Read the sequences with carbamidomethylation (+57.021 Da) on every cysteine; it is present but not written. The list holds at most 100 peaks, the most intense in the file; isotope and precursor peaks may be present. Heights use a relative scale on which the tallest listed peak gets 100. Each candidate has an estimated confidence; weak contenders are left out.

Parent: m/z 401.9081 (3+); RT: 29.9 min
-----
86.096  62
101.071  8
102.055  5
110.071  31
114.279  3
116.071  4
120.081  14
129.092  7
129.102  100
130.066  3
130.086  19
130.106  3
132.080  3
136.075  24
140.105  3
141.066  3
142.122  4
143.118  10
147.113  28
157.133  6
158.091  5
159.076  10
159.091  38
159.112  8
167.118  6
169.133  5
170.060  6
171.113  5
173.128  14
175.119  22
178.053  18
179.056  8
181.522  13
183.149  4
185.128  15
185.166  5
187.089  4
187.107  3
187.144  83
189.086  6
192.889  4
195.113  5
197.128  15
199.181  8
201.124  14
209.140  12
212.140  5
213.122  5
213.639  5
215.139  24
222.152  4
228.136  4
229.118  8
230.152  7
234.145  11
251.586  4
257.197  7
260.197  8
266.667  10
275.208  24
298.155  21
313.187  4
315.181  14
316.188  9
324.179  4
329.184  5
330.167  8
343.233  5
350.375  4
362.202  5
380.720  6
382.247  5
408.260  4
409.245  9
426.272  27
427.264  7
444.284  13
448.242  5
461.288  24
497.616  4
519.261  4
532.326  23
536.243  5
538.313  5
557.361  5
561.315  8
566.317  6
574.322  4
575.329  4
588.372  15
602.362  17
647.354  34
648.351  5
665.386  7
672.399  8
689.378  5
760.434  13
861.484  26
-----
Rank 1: KTLTLDAWKK - confident, 99%
Modified residues: none
Monoisotopic mass: 1202.7023 Da
Mass error: +0.1 ppm
Matched intensity: 46%
Backbone bonds with an ion: 9 of 9
From protein: threonine--tRNA ligase (TGME49_300260, S8EWL8)
Residues: 832-841
Measured neutral mass: 1202.702 Da
Residues whose order the peaks leave open: none
Fragment ions: 147.113: y1 +K, 275.208: y2 +K, 461.288: y3 +W, 532.326: y4 +A, 266.667: y4++, 647.354: y5 +D, 324.179: y5++, 760.434: y6 +L, 380.720: y6++, 861.484: y7 +T, 538.313: y9++ +TL, 230.152: b2 +KT, 343.233: b3 +L, 444.284: b4 +T, 557.361: b5 +L, 672.399: b6 +D, 129.102: y1-H2O, 130.086: y1-NH3, 257.197: y2-H2O, 212.140: b2-H2O, 213.122: b2-NH3, 426.272: b4-H2O, 427.264: b4-NH3, 213.639: b4-H2O++, 602.362: precursor++, 316.188: int. TLT, 330.167: int. TLD, 86.096: imm L/I, 159.091: imm W, 130.106: y1-H2O iso1

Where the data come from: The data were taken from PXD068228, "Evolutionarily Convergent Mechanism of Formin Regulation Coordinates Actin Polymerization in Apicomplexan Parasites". Organism of origin: Toxoplasma gondii ME49. The sample: strain: ME49; extract: in-gel tryptic digest. Protein cleavage by trypsin. Mass spectrometer used: Orbitrap Eclipse.